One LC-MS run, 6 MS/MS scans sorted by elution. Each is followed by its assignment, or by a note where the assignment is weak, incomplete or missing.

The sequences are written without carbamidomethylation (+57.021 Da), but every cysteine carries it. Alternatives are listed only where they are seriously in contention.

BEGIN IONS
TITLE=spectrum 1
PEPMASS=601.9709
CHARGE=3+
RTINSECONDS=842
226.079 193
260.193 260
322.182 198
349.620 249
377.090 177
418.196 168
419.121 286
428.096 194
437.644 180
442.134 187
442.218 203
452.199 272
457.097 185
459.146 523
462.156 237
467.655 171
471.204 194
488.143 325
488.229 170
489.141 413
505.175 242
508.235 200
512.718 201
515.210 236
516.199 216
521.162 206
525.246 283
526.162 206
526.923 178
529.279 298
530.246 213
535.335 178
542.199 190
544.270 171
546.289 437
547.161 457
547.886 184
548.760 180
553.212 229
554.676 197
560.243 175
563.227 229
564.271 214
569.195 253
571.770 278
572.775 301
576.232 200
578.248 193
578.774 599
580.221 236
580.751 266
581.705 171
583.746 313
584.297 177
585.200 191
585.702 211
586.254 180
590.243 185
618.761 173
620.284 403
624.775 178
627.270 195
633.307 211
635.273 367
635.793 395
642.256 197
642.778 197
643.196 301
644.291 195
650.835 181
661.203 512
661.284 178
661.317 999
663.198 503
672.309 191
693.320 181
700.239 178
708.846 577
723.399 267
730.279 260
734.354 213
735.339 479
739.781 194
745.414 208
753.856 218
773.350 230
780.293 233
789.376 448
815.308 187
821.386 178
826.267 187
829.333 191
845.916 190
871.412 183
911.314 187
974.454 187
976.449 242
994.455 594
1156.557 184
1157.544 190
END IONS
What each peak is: 260.193 y(2), 633.307 y(5), 734.354 y(6), 871.412 y(7), 530.246 y(9)++, 1156.557 y(10), 578.774 y(10)++, 635.793 y(11)++, 753.856 y(13)++, 789.376 y(14)++, 845.916 y(15)++, 650.835 b(12)++, 627.270 y(11)-NH3++
Best match: LLAHVNPSTHTEN(+0.98)ELK
Confidence: 75%
Alternatives: other (25%)

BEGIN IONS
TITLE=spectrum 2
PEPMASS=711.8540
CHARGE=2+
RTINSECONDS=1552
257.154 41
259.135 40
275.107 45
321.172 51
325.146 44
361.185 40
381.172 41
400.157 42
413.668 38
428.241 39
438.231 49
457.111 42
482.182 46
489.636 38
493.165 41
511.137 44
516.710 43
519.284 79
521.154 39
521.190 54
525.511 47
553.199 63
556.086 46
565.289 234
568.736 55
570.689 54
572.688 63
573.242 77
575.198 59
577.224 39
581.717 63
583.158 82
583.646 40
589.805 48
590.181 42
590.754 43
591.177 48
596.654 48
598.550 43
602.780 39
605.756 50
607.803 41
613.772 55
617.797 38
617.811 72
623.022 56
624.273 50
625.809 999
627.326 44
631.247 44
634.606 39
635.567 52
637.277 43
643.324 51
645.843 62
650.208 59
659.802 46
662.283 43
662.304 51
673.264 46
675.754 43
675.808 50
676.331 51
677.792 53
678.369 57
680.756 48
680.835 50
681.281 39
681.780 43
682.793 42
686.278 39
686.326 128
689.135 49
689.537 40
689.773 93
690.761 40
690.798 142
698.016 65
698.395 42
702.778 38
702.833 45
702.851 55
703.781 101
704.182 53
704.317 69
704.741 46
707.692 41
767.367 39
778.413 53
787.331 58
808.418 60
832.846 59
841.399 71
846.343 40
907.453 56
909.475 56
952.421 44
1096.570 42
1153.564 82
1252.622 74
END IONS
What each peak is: 321.172 y(3), 565.289 y(5), 678.369 y(6), 1153.564 y(11), 625.809 y(12)++, 676.331 y(13)++, 702.851 prec-H2O++, 573.242 int. PGSTTE
Best match: ATPGSTTEIPFSSK
Confidence: 99%
Mass error: -7.3 ppm
Residues whose order the peaks leave open: G4-E8, P10-F11, S12-K14

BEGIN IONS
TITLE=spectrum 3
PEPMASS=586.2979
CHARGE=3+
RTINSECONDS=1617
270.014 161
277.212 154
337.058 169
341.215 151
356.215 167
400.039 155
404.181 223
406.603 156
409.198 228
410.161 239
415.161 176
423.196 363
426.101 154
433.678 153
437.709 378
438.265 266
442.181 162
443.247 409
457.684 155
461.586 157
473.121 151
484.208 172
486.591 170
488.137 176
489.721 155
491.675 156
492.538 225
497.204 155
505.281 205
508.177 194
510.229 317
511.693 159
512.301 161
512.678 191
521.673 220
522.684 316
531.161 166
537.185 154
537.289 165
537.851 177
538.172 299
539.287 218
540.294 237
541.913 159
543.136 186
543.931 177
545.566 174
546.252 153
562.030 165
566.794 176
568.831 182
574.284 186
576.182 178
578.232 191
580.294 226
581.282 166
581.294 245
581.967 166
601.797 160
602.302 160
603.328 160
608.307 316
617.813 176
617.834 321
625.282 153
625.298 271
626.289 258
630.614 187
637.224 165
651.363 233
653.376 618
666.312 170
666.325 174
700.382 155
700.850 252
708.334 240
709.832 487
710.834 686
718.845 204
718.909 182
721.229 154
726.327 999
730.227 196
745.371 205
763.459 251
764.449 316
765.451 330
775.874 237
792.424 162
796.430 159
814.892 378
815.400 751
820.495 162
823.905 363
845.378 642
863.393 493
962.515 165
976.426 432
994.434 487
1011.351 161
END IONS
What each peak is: no assignments
Best match: unknown

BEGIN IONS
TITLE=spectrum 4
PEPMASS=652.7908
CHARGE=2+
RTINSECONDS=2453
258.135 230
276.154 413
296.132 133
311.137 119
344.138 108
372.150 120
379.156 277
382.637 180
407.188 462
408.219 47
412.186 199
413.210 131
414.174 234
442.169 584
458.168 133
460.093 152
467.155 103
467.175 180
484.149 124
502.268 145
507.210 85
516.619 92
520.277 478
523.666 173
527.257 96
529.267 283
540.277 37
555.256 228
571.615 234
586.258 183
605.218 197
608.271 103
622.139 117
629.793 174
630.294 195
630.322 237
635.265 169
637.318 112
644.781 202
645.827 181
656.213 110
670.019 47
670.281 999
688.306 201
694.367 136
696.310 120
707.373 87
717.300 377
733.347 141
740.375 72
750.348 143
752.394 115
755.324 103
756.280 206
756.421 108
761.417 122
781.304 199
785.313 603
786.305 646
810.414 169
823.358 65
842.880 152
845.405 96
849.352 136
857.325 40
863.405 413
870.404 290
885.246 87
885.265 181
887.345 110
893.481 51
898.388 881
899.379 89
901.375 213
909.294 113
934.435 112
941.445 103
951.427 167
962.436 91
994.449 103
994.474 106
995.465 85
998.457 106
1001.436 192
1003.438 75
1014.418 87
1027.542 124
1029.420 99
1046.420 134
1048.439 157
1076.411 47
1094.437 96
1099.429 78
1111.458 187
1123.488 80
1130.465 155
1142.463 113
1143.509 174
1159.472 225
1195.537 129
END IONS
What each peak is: 276.154 y(2), 407.188 y(3), 520.277 y(4), 750.348 y(6), 863.405 y(7), 994.449 y(8), 311.137 b(3), 442.169 b(4), 555.256 b(5), 670.281 b(6), 785.313 b(7), 898.388 b(8), 1029.420 b(9), 502.268 y(4)-H2O, 845.405 y(7)-H2O, 1159.472 y(10)-NH3, 414.174 a(4), 527.257 a(5), 1001.436 a(9)
Best match: QAE(-18.01)MLDDLMEK
Confidence: 60%
Alternatives: other (40%)

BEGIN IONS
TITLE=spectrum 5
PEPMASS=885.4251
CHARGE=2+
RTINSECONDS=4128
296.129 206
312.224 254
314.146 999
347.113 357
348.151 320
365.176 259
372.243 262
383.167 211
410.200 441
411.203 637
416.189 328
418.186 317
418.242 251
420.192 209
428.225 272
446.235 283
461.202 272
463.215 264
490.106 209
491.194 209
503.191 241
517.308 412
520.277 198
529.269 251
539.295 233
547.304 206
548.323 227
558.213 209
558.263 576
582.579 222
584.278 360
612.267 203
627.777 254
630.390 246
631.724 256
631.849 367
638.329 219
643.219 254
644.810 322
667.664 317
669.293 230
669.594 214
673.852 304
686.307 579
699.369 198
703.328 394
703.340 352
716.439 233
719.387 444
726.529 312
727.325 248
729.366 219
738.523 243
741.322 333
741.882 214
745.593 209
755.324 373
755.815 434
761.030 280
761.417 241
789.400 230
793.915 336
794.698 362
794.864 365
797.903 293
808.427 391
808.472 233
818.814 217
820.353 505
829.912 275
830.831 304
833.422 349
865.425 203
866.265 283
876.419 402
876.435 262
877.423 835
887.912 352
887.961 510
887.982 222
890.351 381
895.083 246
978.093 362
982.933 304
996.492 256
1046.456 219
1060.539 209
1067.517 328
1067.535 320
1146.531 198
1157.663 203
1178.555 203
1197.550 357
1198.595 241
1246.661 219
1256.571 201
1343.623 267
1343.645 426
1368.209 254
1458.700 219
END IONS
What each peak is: 517.308 y(4), 719.387 y(6), 833.422 y(7), 996.492 y(8), 1067.535 y(9), 1343.645 y(11), 314.146 b(3), 703.340 b(6), 1178.555 y(10)-H2O, 410.200 b(4)-NH3, 686.307 b(6)-NH3, 876.435 prec-H2O++
Best match: QGQIFEAYNMAALWK
Confidence: 99%
Mass error: -14.1 ppm
Residues whose order the peaks leave open: Q1-Q3, F5-E6, M10-A11, A12-K15

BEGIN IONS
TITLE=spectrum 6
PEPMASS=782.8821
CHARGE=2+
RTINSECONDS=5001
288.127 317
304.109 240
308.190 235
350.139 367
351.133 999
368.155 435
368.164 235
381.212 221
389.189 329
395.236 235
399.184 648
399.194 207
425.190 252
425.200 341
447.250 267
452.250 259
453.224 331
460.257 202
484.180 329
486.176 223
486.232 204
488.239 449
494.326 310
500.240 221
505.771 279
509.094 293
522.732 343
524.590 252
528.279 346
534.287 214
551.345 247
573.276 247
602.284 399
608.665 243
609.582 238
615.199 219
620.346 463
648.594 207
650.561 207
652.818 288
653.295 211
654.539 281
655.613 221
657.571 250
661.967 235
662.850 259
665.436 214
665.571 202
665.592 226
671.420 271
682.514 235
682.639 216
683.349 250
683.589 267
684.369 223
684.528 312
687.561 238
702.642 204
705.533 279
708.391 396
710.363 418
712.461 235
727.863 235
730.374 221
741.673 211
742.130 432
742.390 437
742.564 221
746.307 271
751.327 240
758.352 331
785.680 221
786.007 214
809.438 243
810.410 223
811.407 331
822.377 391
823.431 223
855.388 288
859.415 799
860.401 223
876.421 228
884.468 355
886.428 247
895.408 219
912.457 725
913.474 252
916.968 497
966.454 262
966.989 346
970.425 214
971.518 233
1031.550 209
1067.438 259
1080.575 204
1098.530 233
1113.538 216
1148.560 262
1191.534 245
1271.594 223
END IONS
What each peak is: 368.155 y(2), 653.295 y(4), 855.388 y(6), 1148.560 y(9), 304.109 b(3), 710.363 b(7), 811.407 b(8), 912.457 b(9), 1098.530 b(10), 399.184 b(4)-H2O
Best match: SESLPPVTTWVWY
Confidence: 90%
Mass error: -7.2 ppm
Residues whose order the peaks leave open: S1-S3, P5-V7, W12-Y13

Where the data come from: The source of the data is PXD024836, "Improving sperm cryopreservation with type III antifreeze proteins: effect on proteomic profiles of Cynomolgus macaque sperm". Sample conditions: organism: Macaca fascicularis; material: sperm. Enzymatic digestion was performed using trypsin. The instrument used was timsTOF Pro.